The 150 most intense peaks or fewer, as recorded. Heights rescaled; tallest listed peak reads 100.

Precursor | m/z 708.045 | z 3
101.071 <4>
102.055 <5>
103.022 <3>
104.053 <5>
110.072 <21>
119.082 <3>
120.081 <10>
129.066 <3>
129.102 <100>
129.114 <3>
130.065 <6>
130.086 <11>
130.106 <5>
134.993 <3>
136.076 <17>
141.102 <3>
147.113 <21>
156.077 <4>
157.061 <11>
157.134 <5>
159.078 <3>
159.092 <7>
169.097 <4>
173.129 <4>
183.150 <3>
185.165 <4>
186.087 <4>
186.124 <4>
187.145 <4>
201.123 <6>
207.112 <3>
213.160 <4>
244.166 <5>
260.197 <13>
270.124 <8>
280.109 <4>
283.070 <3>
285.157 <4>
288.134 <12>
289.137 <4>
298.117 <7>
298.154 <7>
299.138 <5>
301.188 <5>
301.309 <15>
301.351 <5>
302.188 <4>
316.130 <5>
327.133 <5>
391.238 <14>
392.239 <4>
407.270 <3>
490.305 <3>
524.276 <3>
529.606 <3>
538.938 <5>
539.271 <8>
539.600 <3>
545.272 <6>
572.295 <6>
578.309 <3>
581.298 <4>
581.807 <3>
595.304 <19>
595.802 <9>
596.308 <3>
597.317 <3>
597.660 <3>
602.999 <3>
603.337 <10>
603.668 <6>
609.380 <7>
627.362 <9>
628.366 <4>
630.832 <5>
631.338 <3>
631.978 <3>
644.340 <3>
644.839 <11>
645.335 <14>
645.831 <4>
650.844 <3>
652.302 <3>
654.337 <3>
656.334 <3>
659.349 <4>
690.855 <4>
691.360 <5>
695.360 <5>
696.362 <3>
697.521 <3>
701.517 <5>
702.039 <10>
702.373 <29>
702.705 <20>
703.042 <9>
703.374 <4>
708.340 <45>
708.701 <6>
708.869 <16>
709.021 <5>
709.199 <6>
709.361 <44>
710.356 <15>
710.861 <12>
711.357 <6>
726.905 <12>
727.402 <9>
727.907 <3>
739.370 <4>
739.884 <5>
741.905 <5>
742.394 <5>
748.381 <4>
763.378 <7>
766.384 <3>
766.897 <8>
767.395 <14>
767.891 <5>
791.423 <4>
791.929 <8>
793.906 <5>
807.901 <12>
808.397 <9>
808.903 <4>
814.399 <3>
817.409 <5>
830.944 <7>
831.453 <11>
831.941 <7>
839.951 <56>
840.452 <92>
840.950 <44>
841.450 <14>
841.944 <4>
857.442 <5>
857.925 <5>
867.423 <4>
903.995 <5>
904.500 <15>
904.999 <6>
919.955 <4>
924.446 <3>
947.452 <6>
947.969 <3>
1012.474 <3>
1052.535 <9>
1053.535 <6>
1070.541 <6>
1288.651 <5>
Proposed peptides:
* EWKPEIRLPSGSDHVMLK 0.99
Theoretical neutral mass: 2121.1041 Da | Explained intensity: 48% | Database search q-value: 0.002 | From protein: Neural cell adhesion molecule 1 (Ncam1, P13595) | Organism: Mus musculus | Observed mass: 2121.113 Da | Residues whose order the peaks leave open: E1-W2, I6-L8, P9-S12
Annotation: 129.10 is y1-H2O, 840.45 is y15++ isotope, 839.95 is y15++, 840.95 is y15++ 2nd isotope, 702.37 is parent-NH3+++, 147.11 is y1, 110.07 is Imm-H, 702.71 is parent-NH3+++ isotope, 841.45 is y15++ 3rd isotope, 391.24 is y3, 260.20 is y2, 807.90 is b14-H2O++, 288.13 is a2, 726.91 is y13++, 831.45 is y15-H2O++ isotope, 130.09 is y1-NH3, 702.04 is parent-H2O+++, 808.40 is b14-H2O++ isotope, 727.40 is y13++ isotope, 703.04 is parent-NH3+++ 2nd isotope, 627.36 is y5, 298.12 is b2-H2O, 159.09 is Imm-W, 830.94 is y15-H2O++, 1070.54 is y10, 904.00 is y16++, 742.39 is y6, 857.93 is b15-NH3++, 316.13 is b2, 104.05 is Imm-M, 102.06 is a1, 857.44 is b15-H2O++, 703.37 is parent-NH3+++ 3rd isotope, 289.14 is a2 isotope, 808.90 is b14-H2O++ 2nd isotope, 791.42 is y14++, 392.24 is y3 isotope, 739.37 is b13-H2O++, 748.38 is b13++, 628.37 is y5 isotope, 490.31 is y4, 603.00 is y16+++, 652.30 is b5-H2O, 727.91 is y13++ 2nd isotope, 766.38 is b6-NH3, 129.11 is Imm-R

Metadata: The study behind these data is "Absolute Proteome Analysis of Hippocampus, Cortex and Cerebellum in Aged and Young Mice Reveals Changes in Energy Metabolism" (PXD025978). Species of origin: Mus musculus. Cleavage enzyme: trypsin. Acquired on Q Exactive HF with HCD.